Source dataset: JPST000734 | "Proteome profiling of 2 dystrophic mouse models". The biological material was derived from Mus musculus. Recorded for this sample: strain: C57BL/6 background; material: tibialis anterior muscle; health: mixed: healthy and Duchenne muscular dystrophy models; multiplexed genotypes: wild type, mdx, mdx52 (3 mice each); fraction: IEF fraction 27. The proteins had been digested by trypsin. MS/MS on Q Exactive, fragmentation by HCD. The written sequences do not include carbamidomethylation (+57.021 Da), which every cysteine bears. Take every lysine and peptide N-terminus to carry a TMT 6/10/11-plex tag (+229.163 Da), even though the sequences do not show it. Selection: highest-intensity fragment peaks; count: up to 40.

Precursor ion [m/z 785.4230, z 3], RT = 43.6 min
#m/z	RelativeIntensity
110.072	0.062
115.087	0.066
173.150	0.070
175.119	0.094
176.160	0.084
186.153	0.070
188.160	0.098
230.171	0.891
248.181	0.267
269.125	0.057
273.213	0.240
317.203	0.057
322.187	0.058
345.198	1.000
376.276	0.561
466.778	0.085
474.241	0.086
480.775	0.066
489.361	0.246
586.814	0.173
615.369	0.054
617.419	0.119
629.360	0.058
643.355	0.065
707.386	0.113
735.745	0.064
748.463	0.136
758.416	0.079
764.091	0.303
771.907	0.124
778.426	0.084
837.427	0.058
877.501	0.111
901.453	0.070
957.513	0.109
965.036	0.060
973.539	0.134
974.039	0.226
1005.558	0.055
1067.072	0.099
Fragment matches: [(345.20, "b1"), (230.17, "whole tag"), (376.28, "y1"), (764.09, "parent-CH4SO+++"), (489.36, "y2"), (748.46, "y4"), (617.42, "y3"), (877.50, "y5"), (474.24, "b2"), (480.78, "b4++"), (317.20, "a1"), (1005.56, "y6")]
Suggested sequence: DEEKM[+15.9949]ELQEMQLK
P(correct): 99%
Modified residues: oxidation on M5
Molecular formula: C92[13C]12H175N20[15N]3O33S2
Calculated mass: 2353.2478 Da
Error: -0.3 ppm
Share of listed intensity explained: 56%
Bond coverage: 9 of 12
Protein: Tropomyosin beta chain (Tpm2, P58774)
Position in protein: 137-149
Protein's organism: Mus musculus